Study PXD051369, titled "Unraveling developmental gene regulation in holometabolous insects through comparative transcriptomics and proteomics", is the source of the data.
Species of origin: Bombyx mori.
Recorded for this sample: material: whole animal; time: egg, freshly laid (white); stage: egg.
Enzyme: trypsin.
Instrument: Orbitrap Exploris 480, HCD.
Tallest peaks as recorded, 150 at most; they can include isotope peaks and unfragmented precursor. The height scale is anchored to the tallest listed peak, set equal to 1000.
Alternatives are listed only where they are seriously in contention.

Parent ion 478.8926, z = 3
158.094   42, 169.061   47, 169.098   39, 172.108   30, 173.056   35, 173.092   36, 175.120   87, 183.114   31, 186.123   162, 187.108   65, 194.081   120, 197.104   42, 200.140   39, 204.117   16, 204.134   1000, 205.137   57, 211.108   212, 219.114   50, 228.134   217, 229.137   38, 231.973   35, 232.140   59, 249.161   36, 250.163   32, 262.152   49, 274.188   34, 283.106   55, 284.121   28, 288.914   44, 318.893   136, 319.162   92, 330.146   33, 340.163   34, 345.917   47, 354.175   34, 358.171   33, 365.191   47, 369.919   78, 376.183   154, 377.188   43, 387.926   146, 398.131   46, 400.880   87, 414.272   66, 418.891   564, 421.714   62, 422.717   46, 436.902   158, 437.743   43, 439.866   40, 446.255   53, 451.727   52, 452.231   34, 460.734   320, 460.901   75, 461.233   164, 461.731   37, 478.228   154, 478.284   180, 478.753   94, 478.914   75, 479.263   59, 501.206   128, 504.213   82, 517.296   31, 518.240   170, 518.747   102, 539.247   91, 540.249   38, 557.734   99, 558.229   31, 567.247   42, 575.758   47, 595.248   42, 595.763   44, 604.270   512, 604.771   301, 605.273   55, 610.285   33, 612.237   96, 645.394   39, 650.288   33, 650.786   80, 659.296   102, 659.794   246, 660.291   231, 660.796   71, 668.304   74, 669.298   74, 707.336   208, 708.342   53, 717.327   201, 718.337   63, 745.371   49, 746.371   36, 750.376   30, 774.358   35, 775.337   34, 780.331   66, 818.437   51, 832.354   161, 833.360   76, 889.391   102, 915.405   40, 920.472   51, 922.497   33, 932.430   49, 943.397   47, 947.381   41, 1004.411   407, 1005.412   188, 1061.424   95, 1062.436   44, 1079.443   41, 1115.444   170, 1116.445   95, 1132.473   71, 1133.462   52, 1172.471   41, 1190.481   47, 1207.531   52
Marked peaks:
  204.134 y2 +GK
  319.162 y3 +D
  376.183 y4 +G
  539.247 y5 +Y
  610.285 y6 +A
  707.336 y7 +P
  354.175 y7^2+
  920.472 y9 +GR
  460.734 y9^2+
  518.240 y10^2+ +D
  575.758 y11^2+ +D
  1207.531 y12 +G
  604.270 y12^2+
  668.304 y13^2+ +Q
  228.134 b2 +VQ
  186.123 y2-H2O
  187.108 y2-NH3
  358.171 y4-H2O
  451.727 y9-H2O^2+
  567.247 y11-NH3^2+
  595.763 y12-NH3^2+
  659.296 y13-H2O^2+
  659.794 y13-NH3^2+
  211.108 b2-NH3
  200.140 a2
  169.098 internal-PA
  173.056 internal-GD
  504.213 internal-PAYGD
  205.137 y2 M+1
  229.137 b2 M+1
  377.188 y4 M+1
  452.231 y9-H2O^2+ M+1
  461.233 y9^2+ M+1
  461.731 y9^2+ M+2
  540.249 y5 M+1
  604.771 y12^2+ M+1
  605.273 y12^2+ M+2
  660.291 y13-NH3^2+ M+1
  660.796 y13-NH3^2+ M+2
  708.342 y7 M+1
Best hit: VQGDDGRPAYGDGK
Confidence: 0.99
Modified residues: none
Error: +1.7 ppm
Bond coverage: 11 of 13
Measured neutral mass: 1433.656 Da
Specificity: one end was not made by the enzyme
Order taken from the database: G6-R7, G13-K14